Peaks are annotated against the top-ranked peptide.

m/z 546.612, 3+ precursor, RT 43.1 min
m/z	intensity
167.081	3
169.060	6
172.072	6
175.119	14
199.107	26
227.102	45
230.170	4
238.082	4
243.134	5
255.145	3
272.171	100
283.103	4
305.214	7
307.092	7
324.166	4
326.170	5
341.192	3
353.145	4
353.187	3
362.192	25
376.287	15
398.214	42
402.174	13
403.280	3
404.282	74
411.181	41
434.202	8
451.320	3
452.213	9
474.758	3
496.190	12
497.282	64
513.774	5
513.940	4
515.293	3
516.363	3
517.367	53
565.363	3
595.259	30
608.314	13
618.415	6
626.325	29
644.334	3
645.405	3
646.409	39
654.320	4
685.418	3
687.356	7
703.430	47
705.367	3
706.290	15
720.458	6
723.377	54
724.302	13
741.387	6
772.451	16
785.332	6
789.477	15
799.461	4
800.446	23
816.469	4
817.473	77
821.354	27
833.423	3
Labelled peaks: 175.12 [y1 +R] | 272.17 [y2 +P] | 496.19 [y4 +GS[Phospho]] | 595.26 [y5 +V] | 724.30 [y6 +E] | 821.35 [y7 +P] | 411.18 [y7++] | 404.28 [b1 +[TMTpro]-V] | 517.37 [b2 +L] | 646.41 [b3 +E] | 703.43 [b4 +G] | 817.47 [b5 +N] | 255.15 [y2-NH3] | 341.19 [y3-H3PO4] | 398.21 [y4-H3PO4] | 497.28 [y5-H3PO4] | 626.33 [y6-H3PO4] | 706.29 [y6-H2O] | 723.38 [y7-H3PO4] | 362.19 [y7-H3PO4++] | 402.17 [y7-H2O++] | 685.42 [b4-H2O] | 799.46 [b5-H2O] | 800.45 [b5-NH3] | 376.29 [a1] | 618.42 [a3] | 789.48 [a5] | 172.07 [GN internal] | 199.11 [PE-CO internal] | 227.10 [PE internal] | 243.13 [LE internal] | 326.17 [PEV internal] | 305.21 [cleaved tag]
Proposed peptide: [TMTpro]-VLEGNPEVGS[Phospho]PR (prob. 99%)
Modifications: a TMTpro tag on the N-terminus and phosphorylation on S10 | Calculated monoisotopic mass: 1636.8146 Da | Explained intensity: 86% | Backbone bonds with an ion: 10 of 11 | Source protein: E3 ubiquitin-protein ligase pellino homolog 3 (PELI3, Q8N2H9) | Location: 2-13 | Residues the ladder does not order: G9-S10

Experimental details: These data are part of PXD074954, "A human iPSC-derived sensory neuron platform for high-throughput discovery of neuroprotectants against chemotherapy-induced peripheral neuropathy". Source organism: Homo sapiens. SDS lysis, reduction/alkylation, methanol/chloroform precipitation, Lys-C/trypsin digestion, Fe-NTA phosphopeptide enrichment, TMTpro 18plex labelling, high-pH reversed-phase fractionation into 24 fractions, LC-MS/MS on Orbitrap Ascend. Sample details: run type: fraction series; extract: Fe-NTA phosphopeptide enrichment; fraction: 23. For digestion, trypsin was used. Acquisition: HCD on Orbitrap Ascend.